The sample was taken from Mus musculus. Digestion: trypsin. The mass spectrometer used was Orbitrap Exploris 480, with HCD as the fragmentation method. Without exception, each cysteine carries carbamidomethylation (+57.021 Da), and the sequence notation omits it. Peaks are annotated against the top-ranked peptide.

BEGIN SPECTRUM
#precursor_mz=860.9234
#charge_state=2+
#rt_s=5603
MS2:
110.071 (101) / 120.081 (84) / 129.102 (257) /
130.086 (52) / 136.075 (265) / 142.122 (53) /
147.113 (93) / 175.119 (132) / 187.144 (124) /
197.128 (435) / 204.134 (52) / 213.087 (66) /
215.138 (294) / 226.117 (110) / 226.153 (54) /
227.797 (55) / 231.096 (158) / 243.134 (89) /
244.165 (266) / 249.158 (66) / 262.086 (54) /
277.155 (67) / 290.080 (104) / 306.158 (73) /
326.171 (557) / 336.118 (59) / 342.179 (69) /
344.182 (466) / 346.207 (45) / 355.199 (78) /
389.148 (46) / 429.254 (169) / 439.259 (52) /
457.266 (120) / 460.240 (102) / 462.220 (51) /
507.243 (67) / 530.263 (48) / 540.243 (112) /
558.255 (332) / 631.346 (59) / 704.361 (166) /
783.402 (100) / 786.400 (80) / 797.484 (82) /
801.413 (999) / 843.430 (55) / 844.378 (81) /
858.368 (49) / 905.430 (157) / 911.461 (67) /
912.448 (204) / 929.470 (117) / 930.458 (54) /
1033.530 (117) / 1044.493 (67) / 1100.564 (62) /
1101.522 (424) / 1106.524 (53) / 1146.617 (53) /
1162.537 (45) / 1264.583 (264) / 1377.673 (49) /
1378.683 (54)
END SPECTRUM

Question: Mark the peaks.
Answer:
- 147.113: y1
- 244.165: y2
- 460.240: y4
- 704.361: y6
- 801.413: y7
- 929.470: y8
- 1044.493: y9
- 1101.522: y10
- 1264.583: y11
- 1377.673: y12
- 215.138: b2
- 344.182: b3
- 457.266: b4
- 129.102: y1-H2O
- 130.086: y1-NH3
- 226.153: y2-H2O
- 355.199: y3-H2O
- 783.402: y7-H2O
- 911.461: y8-H2O
- 912.448: y8-NH3
- 197.128: b2-H2O
- 326.171: b3-H2O
- 439.259: b4-H2O
- 187.144: a2
- 213.087: int TE-H2O
- 226.117: int QP
- 231.096: int TE
- 243.134: int EL
- 249.158: int LY-CO
- 277.155: int LY
- 336.118: int YGD
- 342.179: int PPF
- 507.243: int TELY
- 558.255: int PPFSE
- 120.081: immonium F
- 136.075: immonium Y
- 1378.683: y12 M+1

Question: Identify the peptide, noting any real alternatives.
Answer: LTELYGDQPPFSEPK
Conf.: 99%
Not ruled out: -

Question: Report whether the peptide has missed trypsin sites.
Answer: Count: 0.

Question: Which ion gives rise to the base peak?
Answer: At m/z 801.413 the ion is y7, which denotes the last 7 residues (PPFSEPK), charge 1+.

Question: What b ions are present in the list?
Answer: b2, b3 and b4.

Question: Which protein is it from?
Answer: Ubiquitin conjugation factor E4 B (Ube4b, Q9ES00), residues 609 to 623 (shared; other genes: 1).